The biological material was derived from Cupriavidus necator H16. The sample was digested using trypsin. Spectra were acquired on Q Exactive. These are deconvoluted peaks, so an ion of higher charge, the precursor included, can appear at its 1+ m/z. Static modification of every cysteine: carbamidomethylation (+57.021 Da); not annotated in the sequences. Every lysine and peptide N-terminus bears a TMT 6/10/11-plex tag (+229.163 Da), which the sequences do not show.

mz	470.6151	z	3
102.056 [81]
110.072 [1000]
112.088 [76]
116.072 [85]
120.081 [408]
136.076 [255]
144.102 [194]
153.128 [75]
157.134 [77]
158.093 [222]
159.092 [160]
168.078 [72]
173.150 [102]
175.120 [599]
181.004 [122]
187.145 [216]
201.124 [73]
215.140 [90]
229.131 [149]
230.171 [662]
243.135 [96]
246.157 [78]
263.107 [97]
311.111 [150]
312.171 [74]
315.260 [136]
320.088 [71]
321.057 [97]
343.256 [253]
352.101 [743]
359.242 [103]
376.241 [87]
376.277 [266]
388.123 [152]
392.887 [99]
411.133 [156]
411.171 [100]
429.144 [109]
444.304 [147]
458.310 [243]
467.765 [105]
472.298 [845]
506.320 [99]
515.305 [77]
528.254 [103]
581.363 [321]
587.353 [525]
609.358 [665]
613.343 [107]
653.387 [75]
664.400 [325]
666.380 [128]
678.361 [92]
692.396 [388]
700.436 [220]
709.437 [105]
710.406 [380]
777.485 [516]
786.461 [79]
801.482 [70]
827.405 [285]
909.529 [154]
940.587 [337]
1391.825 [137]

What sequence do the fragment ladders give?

The uncharged mass of the precursor at m/z 470.6151 (3+) is 1408.823 Da.

Start at 19.018 (water plus a proton) and follow the y series from the C-terminus:
y1 175.120: +156.102 = R
y2 246.157: +71.037 = A
y3 359.242: +113.085 = L/I
y4 458.310: +99.068 = V
y5 587.353: +129.043 = E
y6 700.436: +113.083 = L/I
y7 801.482: +101.046 = T
The last y ion falls 608.35 short of MH+, which corresponds to a stretch of undetermined residues

b series, reading in from the N-terminus, initial value a proton (1.007):
b1 343.256: +342.249 = L/I with the terminal +229.16
b2 472.298: +129.042 = E
b3 609.358: +137.060 = H
b4 710.406: +101.048 = T

Assigned peptide LEHTIEVLAR, theoretical mass 1408.824 Da. The steps do not tell L from I, so the letters chosen there are not shown by the ladders.

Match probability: 99%
Fragment annotation: 102.056 is E immonium, 110.072 is H immonium, 112.088 is R-NH3 immonium, 158.093 is y1-NH3, 175.120 is y1, 187.145 is TI-CO internal, 215.140 is TI internal, 229.131 is y2-NH3, 230.171 is tag ion, 243.135 is IE internal, 246.157 is y2, 315.260 is a1, 343.256 is b1, 359.242 is y3, 444.304 is a2, 458.310 is y4, 467.765 is b6-H2O^2+, 472.298 is b2, 581.363 is a3, 587.353 is y5, 609.358 is b3, 692.396 is b4-H2O, 700.436 is y6, 710.406 is b4, 801.482 is y7